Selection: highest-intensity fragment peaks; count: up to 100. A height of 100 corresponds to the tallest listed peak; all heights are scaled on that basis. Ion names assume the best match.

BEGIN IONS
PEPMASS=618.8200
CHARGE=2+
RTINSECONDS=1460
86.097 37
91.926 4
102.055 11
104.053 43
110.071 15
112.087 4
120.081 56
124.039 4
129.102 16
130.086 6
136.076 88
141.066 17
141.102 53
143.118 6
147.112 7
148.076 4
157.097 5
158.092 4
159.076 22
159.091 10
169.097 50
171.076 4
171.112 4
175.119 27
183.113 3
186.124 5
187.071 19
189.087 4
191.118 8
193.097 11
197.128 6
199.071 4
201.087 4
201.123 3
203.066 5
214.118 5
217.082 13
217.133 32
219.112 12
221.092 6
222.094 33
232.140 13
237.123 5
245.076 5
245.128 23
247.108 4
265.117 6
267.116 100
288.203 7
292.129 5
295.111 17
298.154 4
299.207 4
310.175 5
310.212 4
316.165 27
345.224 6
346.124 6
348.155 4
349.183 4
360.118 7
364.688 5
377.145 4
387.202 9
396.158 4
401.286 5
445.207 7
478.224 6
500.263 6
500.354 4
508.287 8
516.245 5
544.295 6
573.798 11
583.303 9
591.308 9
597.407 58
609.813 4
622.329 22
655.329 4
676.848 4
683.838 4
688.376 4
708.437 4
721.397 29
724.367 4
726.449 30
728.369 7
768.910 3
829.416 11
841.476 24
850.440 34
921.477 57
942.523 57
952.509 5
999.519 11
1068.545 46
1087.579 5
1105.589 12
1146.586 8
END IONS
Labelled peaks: 86.097 is immonium L/I; 102.055 is immonium E; 112.087 is immonium R-NH3; 120.081 is immonium F; 136.076 is immonium Y; 141.102 is a2; 158.092 is y1-NH3; 169.097 is b2; 175.119 is y1; 232.140 is y2; 298.154 is b3-H2O; 316.165 is b3; 345.224 is y3; 348.155 is int(FAE); 387.202 is b4; 445.207 is int(PFAE); 508.287 is y4; 516.245 is b5; 583.303 is y10 2+; 609.813 is precursor-H2O 2+; 622.329 is y5; 721.397 is y6; 850.440 is y7; 921.477 is y8; 1068.545 is y9
Assignment: APFAEVNYIGR (prob. 99%)
Mods: none | Precursor mass error: -3.6 ppm | Intensity explained: 42% | Bond coverage: 10 of 10 | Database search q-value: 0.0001 | Protein: Methylthioribose-1-phosphate isomerase (gcn, B5Y9H1) | Taxon: Coprothermobacter proteolyticus | Order not shown by the fragments: none
Probably co-isolated: GEDSTGYFGLTHLESSR (3+, m/z 619.29): 187.071 is b2; 349.183 is y3; 478.224 is y4; 591.308 is y5; 728.369 is y6; 829.416 is y7; 999.519 is y9; 1146.586 is y10

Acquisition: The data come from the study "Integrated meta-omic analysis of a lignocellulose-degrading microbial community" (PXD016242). The sample: organism: SEM1b microbial consortium (Ruminiclostridium thermocellum, Coprothermobacter proteolyticus, Methanothermobacter thermautotrophicus and others); material: cells from culture; medium: spruce cellulose medium; time: 13 h. The protease used was trypsin. Acquired on Q Exactive with HCD.